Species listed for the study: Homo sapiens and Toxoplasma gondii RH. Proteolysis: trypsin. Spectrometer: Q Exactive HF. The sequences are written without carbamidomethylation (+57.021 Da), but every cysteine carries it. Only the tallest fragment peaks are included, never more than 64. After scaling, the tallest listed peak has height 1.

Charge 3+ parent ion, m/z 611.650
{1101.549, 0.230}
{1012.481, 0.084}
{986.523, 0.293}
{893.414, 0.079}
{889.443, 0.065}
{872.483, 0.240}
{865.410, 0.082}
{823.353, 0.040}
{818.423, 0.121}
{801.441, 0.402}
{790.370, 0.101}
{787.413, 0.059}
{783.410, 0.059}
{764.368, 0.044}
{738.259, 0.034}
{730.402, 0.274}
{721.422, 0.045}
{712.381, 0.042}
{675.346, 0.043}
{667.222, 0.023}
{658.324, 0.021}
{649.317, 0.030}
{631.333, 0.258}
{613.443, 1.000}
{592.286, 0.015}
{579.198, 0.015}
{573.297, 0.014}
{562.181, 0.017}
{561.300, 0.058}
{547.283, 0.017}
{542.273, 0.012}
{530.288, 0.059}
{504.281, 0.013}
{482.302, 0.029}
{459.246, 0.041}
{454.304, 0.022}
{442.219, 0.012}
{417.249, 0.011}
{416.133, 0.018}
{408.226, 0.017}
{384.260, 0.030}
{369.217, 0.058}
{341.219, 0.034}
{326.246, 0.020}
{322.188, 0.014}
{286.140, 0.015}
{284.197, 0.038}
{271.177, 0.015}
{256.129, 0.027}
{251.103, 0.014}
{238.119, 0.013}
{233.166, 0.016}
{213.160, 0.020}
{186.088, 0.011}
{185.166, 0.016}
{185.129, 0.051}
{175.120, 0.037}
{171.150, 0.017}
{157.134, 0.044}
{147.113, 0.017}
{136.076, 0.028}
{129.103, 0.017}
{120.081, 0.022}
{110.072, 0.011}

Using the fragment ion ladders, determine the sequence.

Precursor neutral mass is 1831.928 Da (m/z 611.650, charge state 3+).

Series: y; read from: C-terminus; start: water plus a proton (19.018):
y1 175.120: +156.102 = R
y2 322.188: +147.068 = F
y3 459.246: +137.058 = H
y4 530.288: +71.042 = A
y5 631.333: +101.045 = T
y6 730.402: +99.069 = V
y7 801.441: +71.039 = A
y8 872.483: +71.042 = A
y9 986.523: +114.040 = N
y10 1101.549: +115.026 = D
Remainder from the last y ion to MH+: 731.39 = a gap, left open

b fragments, read from the N-terminus, starting with one proton (1.007):
b2 185.129: +184.122 = possibly A + L/I (order not shown)
b3 284.197: +99.068 = V
b5 454.304: +170.107 = possibly A + V, or G + L/I (order not shown)

Joining the ladders at b 454.304 and y 1101.549: 278.09 = possibly D + Y, or F + M, or M + M(+15.99) (order not shown)

Partial sequence: [184.122]V[170.107][278.09]DNAAVTAHFR.

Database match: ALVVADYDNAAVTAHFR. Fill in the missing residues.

184.122 = AL (calculated 184.121)
170.107 = VA (calculated 170.106)
278.09 = DY (calculated 278.090)
The peptide's calculated mass is 1831.922 Da.

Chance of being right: 0.99
Peaks accounted for: imm(H) at 110.07, imm(F) at 120.08, imm(Y) at 136.08, a2 at 157.13, y1 at 175.12, b2 at 185.13, internal-LV-CO at 185.17, internal-NA at 186.09, internal-LV at 213.16, b3 at 284.20, internal-VAD at 286.14, y2 at 322.19, y3-NH3 at 442.22, b5 at 454.30, y3 at 459.25, y4 at 530.29, y10-H2O^2 at 542.27, y5 at 631.33, y6 at 730.40, y7 at 801.44, y8 at 872.48, y9 at 986.52, y10 at 1101.55